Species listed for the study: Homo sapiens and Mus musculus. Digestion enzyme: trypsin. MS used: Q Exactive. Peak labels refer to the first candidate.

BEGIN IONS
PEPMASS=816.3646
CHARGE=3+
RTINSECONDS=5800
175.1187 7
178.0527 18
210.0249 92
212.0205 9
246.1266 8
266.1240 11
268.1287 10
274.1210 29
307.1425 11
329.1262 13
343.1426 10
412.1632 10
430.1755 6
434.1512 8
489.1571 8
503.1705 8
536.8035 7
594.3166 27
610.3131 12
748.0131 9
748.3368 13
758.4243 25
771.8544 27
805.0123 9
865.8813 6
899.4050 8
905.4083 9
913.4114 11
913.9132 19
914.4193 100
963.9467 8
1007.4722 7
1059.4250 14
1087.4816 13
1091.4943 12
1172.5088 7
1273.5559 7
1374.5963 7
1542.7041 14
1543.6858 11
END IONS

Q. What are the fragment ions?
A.
y(1): 175.1187
y(4): 610.3131
y(7): 899.4050
y(8): 1059.4250
y(9): 1172.5088
y(10): 1273.5559
y(11): 1374.5963
y(13): 1542.7041
y(13)^2+: 771.8544
y(15)^2+: 865.8813
y(16)^2+: 914.4193
y(17)^2+: 963.9467
y(18)^2+: 1007.4722
y(19)^2+: 1087.4816
b(2): 274.1210
b(3): 434.1512
y(16)-H2O^2+: 905.4083
b(4)-H2O: 503.1705
a(2): 246.1266

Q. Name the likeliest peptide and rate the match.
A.
1. LC[Carbamidomethyl]C[Carbamidomethyl]SVPTSPATTIC[Carbamidomethyl]SSDKFC[Carbamidomethyl]R, probability 0.99

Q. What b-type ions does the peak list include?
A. b2 and b3.

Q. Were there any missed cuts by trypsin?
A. The peptide has 1, after K18.

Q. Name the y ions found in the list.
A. y1, y4, y7, y8, y9, y10, y11, y13, y15, y16, y17, y18 and y19.

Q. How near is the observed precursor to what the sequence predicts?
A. We calculate m/z 816.3656, so the error is -1.2 ppm.